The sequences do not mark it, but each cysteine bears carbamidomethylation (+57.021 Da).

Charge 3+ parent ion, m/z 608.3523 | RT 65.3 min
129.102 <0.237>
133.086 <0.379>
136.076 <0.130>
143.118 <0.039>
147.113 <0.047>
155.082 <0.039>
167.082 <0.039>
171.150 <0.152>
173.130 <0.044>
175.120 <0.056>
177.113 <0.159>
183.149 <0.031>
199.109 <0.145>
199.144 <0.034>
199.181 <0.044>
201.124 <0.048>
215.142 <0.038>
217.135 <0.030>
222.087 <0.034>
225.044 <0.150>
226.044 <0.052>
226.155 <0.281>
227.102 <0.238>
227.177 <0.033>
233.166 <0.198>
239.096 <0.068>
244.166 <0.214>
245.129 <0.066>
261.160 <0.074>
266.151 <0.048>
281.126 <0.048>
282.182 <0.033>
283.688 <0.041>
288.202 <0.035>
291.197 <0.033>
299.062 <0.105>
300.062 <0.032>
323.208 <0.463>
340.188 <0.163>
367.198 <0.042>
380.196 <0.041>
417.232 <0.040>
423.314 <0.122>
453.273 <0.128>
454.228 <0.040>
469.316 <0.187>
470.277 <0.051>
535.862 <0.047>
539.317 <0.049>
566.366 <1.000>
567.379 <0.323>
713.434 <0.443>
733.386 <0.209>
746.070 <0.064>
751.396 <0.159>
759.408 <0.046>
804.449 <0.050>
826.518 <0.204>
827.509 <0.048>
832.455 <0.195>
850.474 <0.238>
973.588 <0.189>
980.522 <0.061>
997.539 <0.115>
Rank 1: PELLGGPSVFIFPPKPK (confidence 50%); else PELLGGPSVFLFPPKPK (confidence 50%)
Measured neutral mass: 1822.035 Da
Ion assignments, taking the likeliest candidate:
- 147.11: y1
- 244.17: y2
- 469.32: y4
- 566.37: y5
- 283.69: y5 2+
- 713.43: y6
- 826.52: y7
- 973.59: y8
- 227.10: b2
- 340.19: b3
- 453.27: b4
- 751.40: b8
- 850.47: b9
- 997.54: b10
- 129.10: y1-H2O
- 226.16: y2-H2O
- 733.39: b8-H2O
- 832.46: b9-H2O
- 199.11: a2
- 155.08: int GP
- 199.18: int LL-CO
- 217.14: int FP-CO
- 227.18: int LL
- 233.17: int FI-CO
- 245.13: int FP
- 261.16: int FI
- 323.21: int PPK
- 470.28: int FPPK

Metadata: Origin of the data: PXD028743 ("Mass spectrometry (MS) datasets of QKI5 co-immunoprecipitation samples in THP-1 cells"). The sample was taken from Homo sapiens. Conditions of this sample: strain: THP-1; material: nuclear lysate; treatment: IgG control immunoprecipitation. Protease: trypsin. Precursors were fragmented using HCD; instrument: Q Exactive.